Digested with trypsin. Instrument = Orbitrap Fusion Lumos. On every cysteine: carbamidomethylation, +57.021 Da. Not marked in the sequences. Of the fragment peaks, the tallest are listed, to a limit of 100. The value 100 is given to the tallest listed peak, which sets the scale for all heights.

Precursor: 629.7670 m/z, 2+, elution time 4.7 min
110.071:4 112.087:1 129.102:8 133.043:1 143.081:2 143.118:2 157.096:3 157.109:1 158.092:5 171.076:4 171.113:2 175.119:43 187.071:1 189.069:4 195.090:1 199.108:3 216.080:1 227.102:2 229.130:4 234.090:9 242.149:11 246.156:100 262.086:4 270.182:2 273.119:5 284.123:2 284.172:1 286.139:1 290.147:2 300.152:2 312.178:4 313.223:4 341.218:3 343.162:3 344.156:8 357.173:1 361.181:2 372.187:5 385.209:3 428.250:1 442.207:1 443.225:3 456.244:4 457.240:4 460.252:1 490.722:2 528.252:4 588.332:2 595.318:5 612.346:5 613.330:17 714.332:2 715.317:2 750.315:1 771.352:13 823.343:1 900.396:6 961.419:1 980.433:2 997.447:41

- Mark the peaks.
  - 175.119: y(1) +R
- 312.178: y(2) +H
- 528.252: y(4) +SE
- 714.332: y(5) +W
- 771.352: y(6) +G
- 900.396: y(7) +E
- 997.447: y(8) +P
- 262.086: b(2) +CT
- 157.109: y(1)-H2O
- 158.092: y(1)-NH3
- 133.043: a(1)
- 234.090: a(2)
- 284.123: int. PEG
- 110.071: H immonium
- 112.087: R-NH3 immonium

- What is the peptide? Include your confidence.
  - CTPEGWSEHR (firm, 99%)

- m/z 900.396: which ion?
  The annotation at m/z 900.396 is y(7), which stands for the last 7 residues (EGWSEHR), charge 1+.

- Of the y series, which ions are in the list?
  y1, y2, y4, y5, y6, y7 and y8.

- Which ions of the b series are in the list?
  b2.